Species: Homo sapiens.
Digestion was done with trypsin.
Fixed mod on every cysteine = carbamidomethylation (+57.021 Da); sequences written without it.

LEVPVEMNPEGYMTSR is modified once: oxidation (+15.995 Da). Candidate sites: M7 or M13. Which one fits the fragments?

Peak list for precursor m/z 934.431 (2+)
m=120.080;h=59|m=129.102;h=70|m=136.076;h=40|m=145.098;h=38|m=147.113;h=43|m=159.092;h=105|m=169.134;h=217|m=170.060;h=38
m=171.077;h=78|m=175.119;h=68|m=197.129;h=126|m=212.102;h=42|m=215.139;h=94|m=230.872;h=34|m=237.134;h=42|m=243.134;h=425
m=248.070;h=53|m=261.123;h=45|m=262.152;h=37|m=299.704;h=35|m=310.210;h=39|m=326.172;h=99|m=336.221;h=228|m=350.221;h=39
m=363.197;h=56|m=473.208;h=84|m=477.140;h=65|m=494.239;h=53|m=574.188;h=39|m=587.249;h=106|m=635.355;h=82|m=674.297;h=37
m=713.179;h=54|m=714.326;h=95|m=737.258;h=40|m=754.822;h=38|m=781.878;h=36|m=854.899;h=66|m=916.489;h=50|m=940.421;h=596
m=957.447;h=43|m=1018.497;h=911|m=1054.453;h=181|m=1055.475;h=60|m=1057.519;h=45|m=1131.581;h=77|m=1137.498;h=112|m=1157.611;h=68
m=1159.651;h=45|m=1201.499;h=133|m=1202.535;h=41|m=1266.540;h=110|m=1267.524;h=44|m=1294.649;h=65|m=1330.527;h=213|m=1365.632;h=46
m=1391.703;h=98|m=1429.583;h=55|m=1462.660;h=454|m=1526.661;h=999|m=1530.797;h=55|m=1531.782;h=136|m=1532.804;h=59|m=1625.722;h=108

So it is M7: LEVPVEM(ox)NPEGYMTSR. A fit to y6 at 714.326, y8 at 940.421 and y9 at 1054.453 is obtained with M7 and not with M13.

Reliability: 0.99
Peak annotations: 136.076 is imm(Y) | 169.134 is VP-CO internal | 175.119 is y1 | 197.129 is VP internal | 212.102 is NP internal | 215.139 is a2 | 243.134 is b2 | 262.152 is y2 | 326.172 is EVP internal | 363.197 is y3 | 473.208 is PVEM(ox) internal | 494.239 is y4 | 587.249 is PVEM(ox)N internal | 714.326 is y6 | 754.822 is y13-H2O++ | 940.421 is y8 | 1054.453 is y9 | 1137.498 is b10-NH3 | 1201.499 is y10 | 1266.540 is y11-CH4SO | 1330.527 is y11 | 1429.583 is y12 | 1462.660 is y13-CH4SO | 1526.661 is y13 | 1625.722 is y14